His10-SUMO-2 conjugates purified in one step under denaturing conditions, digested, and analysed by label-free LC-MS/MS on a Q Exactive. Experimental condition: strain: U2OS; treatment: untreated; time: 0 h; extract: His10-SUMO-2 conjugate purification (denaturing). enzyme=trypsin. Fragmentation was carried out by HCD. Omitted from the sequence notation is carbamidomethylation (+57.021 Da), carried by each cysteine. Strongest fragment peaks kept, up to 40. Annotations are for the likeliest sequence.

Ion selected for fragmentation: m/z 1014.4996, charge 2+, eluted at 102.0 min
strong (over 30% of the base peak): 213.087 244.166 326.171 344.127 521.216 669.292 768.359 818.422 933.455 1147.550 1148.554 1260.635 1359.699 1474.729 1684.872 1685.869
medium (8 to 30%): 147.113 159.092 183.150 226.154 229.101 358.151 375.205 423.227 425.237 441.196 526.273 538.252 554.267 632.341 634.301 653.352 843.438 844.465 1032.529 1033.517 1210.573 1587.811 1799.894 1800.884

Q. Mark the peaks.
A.
y11: 1260.635
y2: 244.166
y10 iso1: 1148.554
y10: 1147.550
y13: 1474.729
y15 iso1: 1685.869
b3: 344.127
y12: 1359.699
int. DPL: 326.171
y15: 1684.872
y7: 818.422
b6: 669.292
y8: 933.455
int. PD: 213.087
b7: 768.359
y9: 1032.529
y3: 375.205
int. PLDV: 425.237
int. PDPLD: 538.252
b11: 1210.573
y16 iso1: 1800.884
W immonium: 159.092
y2-H2O: 226.154
y6: 632.341
int. DPLD: 441.196
a5: 526.273
y14: 1587.811
int. PDPL: 423.227
b2: 229.101
b5: 554.267
int. PLDVID: 653.352
y1: 147.113
y16: 1799.894

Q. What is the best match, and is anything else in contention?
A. MPDPLDVIDVDWSGLMPK
Posterior probability: 99%
Other candidates: -

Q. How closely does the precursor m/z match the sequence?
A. The calculated m/z equals 1014.4945; accordingly, the error equals +5.1 ppm.

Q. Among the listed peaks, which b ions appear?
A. b2, b3, b5, b6, b7 and b11.